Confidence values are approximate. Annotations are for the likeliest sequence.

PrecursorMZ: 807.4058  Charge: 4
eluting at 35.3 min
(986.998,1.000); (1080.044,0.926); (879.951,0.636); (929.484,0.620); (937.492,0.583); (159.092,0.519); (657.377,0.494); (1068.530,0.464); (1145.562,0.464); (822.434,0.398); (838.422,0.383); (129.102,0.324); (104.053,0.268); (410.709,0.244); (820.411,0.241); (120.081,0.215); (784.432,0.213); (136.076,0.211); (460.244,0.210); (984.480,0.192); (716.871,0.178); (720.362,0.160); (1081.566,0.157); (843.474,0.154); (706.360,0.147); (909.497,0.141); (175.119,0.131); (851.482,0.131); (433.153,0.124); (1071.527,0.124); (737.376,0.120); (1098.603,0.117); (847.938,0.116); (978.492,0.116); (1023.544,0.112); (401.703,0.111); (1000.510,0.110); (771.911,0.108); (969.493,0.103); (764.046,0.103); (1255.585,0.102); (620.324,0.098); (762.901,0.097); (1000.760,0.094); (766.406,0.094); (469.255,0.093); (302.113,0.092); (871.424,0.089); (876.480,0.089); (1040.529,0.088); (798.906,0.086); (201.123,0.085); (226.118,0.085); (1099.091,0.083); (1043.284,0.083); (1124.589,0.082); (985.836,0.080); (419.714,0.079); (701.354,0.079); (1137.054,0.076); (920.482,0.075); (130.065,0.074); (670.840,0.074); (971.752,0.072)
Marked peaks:
175.119: y1+ +R
843.474: y9+
657.377: y12++ +WRK
771.911: y14++ +ND
822.434: y15++ +T
879.951: y16++ +D
929.484: y17++ +V
986.998: y18++ +D
1080.044: y19++ +W
720.362: y19+++
1145.562: y20++ +M
764.046: y20+++
737.376: b6+
838.422: b7+ +T
419.714: b7++
937.492: b8+ +V
469.255: b8++
1068.530: b9+ +M
762.901: y14-H2O++
920.482: y17-H2O++
978.492: y18-NH3++
1071.527: y19-NH3++
1137.054: y20-NH3++
820.411: b7-H2O+
410.709: b7-H2O++
460.244: b8-H2O++
909.497: a8+
201.123: internal TV
302.113: internal WD
433.153: internal MWD
104.053: Imm-M
120.081: Imm-F
159.092: Imm-W
Call: QRFGFTTVMWDVDTNDWRKPGSSVVAAR
Conf.: highly likely, 90%
Not ruled out: n/a
Formula: C143H216N42O42S; Theoretical neutral mass: 3225.5778 Da; Precursor mass error: +5.0 ppm; Explained intensity: 72%; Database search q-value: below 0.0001; Protein match: Polysaccharide deacetylase (Amuc_1500, B2UL49); Protein's organism: Akkermansia muciniphila; Measured neutral mass: 3225.594 Da; Stretches of unproven order: Q1-T6, N15-D16, W17-K19, P20-A27

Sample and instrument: The sample analysed here came from Akkermansia muciniphila ATCC BAA-835. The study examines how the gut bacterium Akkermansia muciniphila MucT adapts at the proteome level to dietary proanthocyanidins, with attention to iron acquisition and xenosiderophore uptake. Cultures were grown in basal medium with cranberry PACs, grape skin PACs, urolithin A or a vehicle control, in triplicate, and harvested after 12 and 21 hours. Sample details: strain: MucT (ATCC BAA-835); material: cells; medium: basal medium; treatment: vehicle control; time: 21 h. Protease used: trypsin. MS/MS on Orbitrap Exploris 480, fragmentation by HCD.